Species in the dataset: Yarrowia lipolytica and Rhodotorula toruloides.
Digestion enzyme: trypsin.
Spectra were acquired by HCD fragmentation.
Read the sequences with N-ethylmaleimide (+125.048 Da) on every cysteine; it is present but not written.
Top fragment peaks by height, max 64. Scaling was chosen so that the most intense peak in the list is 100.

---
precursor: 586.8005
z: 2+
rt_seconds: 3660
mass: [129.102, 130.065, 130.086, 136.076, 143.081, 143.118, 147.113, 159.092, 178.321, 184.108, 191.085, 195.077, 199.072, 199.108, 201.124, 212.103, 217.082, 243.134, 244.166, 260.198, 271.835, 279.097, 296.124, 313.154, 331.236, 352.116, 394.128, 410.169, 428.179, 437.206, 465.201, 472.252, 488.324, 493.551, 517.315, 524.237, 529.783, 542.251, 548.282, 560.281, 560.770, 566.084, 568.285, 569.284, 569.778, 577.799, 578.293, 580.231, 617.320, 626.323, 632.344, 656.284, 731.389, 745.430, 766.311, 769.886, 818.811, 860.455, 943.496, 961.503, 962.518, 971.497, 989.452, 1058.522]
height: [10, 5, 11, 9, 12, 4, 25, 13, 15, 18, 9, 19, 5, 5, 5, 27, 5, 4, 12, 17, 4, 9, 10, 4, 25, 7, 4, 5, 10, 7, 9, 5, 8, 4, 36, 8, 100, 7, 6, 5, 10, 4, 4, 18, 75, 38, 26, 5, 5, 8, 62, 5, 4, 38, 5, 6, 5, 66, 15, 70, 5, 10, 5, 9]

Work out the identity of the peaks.
| m/z | ion |
|---|---|
| 147.11 | y1 |
| 260.20 | y2 |
| 331.24 | y3 |
| 517.32 | y4 |
| 632.34 | y5 |
| 745.43 | y6 |
| 860.46 | y7 |
| 961.50 | y8 |
| 529.78 | y9^2+ |
| 212.10 | b2 |
| 313.15 | b3 |
| 428.18 | b4 |
| 656.28 | b6 |
| 129.10 | y1-H2O |
| 130.09 | y1-NH3 |
| 943.50 | y8-H2O |
| 472.25 | y8-H2O^2+ |
| 195.08 | b2-NH3 |
| 296.12 | b3-NH3 |
| 410.17 | b4-H2O |
| 524.24 | b5-NH3 |
| 184.11 | a2 |
| 577.80 | precursor-H2O^2+ |
| 578.29 | precursor-NH3^2+ |
| 199.07 | internal TD-H2O |
| 199.11 | internal PT |
| 217.08 | internal TD |
| 542.25 | internal PTDID |
| 159.09 | Imm-W |

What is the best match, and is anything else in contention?
1) NPTDIDWALK (0.99)

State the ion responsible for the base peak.
At m/z 529.783: y9^2+, corresponding to the last 9 residues (PTDIDWALK), charge 2+.

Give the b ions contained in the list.
b2, b3, b4 and b6.

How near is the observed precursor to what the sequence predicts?
m/z (calc) = 586.8009; error = -0.8 ppm.